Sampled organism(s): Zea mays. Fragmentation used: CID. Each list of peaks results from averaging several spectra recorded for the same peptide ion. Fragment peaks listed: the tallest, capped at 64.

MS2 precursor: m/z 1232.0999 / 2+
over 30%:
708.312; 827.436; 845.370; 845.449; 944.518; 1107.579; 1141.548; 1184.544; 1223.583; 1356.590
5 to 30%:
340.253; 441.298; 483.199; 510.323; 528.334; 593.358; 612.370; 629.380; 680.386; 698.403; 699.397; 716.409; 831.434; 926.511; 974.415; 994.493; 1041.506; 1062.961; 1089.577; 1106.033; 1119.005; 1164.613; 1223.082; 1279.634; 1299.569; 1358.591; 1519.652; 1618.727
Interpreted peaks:
y_4	483.20
y_6 +PQ	708.31
y_7 +H	845.37
y_8 +E	974.42
y_10 +PL	1184.54
y_11 +D	1299.57
y_12 +G	1356.59
y_13 +Y	1519.65
y_14 +V	1618.73
y_20^2	1119.01
b_3 +ILL	340.25
b_4 +T	441.30
b_5 +S	528.33
b_6 +T	629.38
b_7 +S	716.41
b_8 +E	845.45
b_9 +V	944.52
b_10 +Y	1107.58
b_11 +G	1164.61
b_12 +D	1279.63
b_19^2	1041.51
b_20^2 +E	1106.03
b_21^2 +A	1141.55
b_5-18	510.32
b_7-18	698.40
b_8-18	827.44
b_9-18	926.51
b_10-18	1089.58
p-18^2	1223.08
p-17^2	1223.58
b_7-18 iso1	699.40
Candidates, best first:
#1 ILLTSTSEVYGDPLEHPQTEAY, 99%
Mods: none; Theoretical neutral mass: 2462.1853 Da; Order not shown by the fragments: P13-L14, P17-Q18